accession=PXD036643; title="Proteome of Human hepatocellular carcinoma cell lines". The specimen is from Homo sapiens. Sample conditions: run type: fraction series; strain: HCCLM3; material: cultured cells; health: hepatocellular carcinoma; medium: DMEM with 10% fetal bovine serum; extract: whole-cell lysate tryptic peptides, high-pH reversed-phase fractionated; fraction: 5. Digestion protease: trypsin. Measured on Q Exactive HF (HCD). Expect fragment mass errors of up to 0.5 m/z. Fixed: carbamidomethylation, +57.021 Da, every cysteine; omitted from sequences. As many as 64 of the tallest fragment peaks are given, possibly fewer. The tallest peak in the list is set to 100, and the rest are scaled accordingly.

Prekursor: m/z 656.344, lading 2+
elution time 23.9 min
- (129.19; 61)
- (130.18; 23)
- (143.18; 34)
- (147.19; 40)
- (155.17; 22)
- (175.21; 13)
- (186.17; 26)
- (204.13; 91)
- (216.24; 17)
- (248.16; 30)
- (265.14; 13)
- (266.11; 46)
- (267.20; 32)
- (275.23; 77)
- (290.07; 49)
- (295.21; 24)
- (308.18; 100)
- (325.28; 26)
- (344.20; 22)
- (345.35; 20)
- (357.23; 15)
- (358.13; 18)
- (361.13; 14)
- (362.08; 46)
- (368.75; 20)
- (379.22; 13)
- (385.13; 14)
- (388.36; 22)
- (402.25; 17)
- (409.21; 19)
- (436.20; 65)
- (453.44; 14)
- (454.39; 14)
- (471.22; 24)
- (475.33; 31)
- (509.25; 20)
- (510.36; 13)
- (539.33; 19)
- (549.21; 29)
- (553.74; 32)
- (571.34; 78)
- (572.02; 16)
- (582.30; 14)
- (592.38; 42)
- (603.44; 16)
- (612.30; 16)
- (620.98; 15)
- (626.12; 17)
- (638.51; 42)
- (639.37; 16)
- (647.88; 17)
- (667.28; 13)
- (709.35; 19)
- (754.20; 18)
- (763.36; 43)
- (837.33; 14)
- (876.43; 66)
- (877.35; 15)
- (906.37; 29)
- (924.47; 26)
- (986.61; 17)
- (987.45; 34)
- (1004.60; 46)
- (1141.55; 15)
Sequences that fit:
#1 AVHQLCQSLAGK (prob. 99%)
Mods: only the fixed ones | Calculated monoisotopic mass: 1310.6765 Da | Intensity explained: 54% | Bond coverage: 11 of 11 | Protein: Dihydropteridine reductase (QDPR, P09417) | Protein positions: 156-167 | Taxon: Homo sapiens | Precursor neutral mass: 1310.673 Da | Specificity: one end was not made by the enzyme | Residues whose order the peaks leave open: none
What each peak is:
147.19  y1
204.13  y2
275.23  y3
388.36  y4
475.33  y5
603.44  y6
763.36  y7
876.43  y8
1004.60  y9
1141.55  y10
571.34  y10++
620.98  y11++
308.18  b3
436.20  b4
549.21  b5
709.35  b6
837.33  b7
924.47  b8
129.19  y1-H2O
186.17  y2-H2O
290.07  b3-H2O
906.37  b8-H2O
143.18  a2
877.35  y8 isotope